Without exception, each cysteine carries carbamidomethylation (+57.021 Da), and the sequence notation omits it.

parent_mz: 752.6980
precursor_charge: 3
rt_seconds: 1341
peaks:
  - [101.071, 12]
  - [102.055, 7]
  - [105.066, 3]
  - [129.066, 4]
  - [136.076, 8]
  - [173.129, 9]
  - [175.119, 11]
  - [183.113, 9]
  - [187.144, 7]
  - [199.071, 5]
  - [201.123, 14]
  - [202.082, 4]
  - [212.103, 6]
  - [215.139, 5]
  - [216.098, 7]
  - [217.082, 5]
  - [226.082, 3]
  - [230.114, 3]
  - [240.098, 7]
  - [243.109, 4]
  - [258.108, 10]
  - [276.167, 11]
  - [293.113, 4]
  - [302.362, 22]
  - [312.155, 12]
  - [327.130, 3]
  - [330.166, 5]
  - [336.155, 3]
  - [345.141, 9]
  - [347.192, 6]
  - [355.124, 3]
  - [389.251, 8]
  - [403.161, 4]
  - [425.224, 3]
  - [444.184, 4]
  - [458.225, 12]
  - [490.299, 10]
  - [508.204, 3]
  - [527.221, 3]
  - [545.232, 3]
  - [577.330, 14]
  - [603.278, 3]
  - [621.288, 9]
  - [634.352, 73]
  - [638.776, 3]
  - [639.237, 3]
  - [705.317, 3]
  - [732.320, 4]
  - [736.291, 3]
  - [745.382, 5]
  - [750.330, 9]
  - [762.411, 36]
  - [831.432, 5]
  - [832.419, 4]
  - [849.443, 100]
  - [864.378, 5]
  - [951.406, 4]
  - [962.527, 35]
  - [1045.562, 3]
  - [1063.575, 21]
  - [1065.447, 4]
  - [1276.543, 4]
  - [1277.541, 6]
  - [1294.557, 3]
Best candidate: LSEQYENSNQTLSQGSTLTR
Probability: 0.99
Theoretical neutral mass: 2255.0666 Da; Mass error: +2.5 ppm; Explained intensity: 89%; Cleavages seen: 18 of 19; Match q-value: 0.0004; Residues whose order the peaks leave open: L1-S2
Labelled peaks: {"Q immonium": 101.071, "E immonium": 102.055, "Y immonium": 136.076, "a2+": 173.129, "y1+": 175.119, "b2-H2O+": 183.113, "internal-TL-CO": 187.144, "internal-SE-H2O": 199.071, "b2+": 201.123, "internal-NS": 202.082, "internal-QT-H2O": 212.103, "internal-TL": 215.139, "internal-SQ": 216.098, "internal-SE": 217.082, "internal-QT": 230.114, "internal-EQ-H2O": 240.098, "internal-NQ": 243.109, "internal-EQ": 258.108, "y2+": 276.167, "internal-YE": 293.113, "b3-H2O+": 312.155, "internal-SEQ-H2O": 327.130, "b3+": 330.166, "internal-SEQ": 345.141, "y3+": 389.251, "y8++": 425.224, "internal-NSNQ": 444.184, "b4+": 458.225, "y4+": 490.299, "internal-SEQY": 508.204, "y5+": 577.330, "b5-H2O+": 603.278, "b5+": 621.288, "y6+": 634.352, "b6-H2O+": 732.320, "y7-NH3+": 745.382, "b6+": 750.330, "y7+": 762.411, "y8-H2O+": 831.432, "y8-NH3+": 832.419, "y8+": 849.443, "b7+": 864.378, "b8+": 951.406, "y9+": 962.527, "y10-H2O+": 1045.562, "y10+": 1063.575, "b9+": 1065.447, "b11-H2O+": 1276.543, "b11-H2O+ iso1": 1277.541, "b11+": 1294.557}

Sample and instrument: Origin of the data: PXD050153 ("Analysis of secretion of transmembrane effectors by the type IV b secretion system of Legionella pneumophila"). The origin of the sample is Legionella pneumophila. For digestion, trypsin was used. Instrument: Q Exactive, HCD.